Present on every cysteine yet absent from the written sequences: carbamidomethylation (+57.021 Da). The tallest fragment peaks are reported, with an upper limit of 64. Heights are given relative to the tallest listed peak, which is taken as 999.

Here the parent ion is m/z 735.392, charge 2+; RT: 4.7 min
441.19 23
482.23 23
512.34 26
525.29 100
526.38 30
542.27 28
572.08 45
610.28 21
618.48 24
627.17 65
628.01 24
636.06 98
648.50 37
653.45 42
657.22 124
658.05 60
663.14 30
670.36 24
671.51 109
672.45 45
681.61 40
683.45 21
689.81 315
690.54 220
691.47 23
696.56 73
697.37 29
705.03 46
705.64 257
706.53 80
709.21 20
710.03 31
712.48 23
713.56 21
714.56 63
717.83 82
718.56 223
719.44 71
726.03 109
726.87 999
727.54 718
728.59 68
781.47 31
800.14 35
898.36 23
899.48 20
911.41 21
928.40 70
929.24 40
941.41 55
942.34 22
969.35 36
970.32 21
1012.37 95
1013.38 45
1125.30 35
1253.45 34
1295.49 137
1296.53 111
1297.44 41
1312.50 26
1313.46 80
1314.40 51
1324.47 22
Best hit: KAQIACQQPNRR
Estimated confidence: firm
Alternatives: n/a
Bonds covered: 7 of 11
Order taken from the database: Q3-I4, C6-Q7, P9-R11
Ion assignments: 542.27 -> y4 | 670.36 -> y5 | 636.06 -> y10^2 | 671.51 -> y11^2 | 441.19 -> b4 | 512.34 -> b5 | 928.40 -> b8 | 1295.49 -> b11 | 525.29 -> y4-NH3 | 781.47 -> y6-NH3 | 941.41 -> y7-NH3 | 1012.37 -> y8-NH3 | 911.41 -> b8-NH3 | 726.87 -> p-H2O^2 | 526.38 -> y4-NH3 iso1 | 929.24 -> b8 iso1 | 942.34 -> y7-NH3 iso1 | 1013.38 -> y8-NH3 iso1 | 1296.53 -> b11 iso1

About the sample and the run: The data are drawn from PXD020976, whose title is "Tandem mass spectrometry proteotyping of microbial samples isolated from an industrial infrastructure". Proteolytic enzyme: trypsin. The spectra were recorded on LTQ Orbitrap. Fragment masses are of low resolution, good to about 0.5 m/z.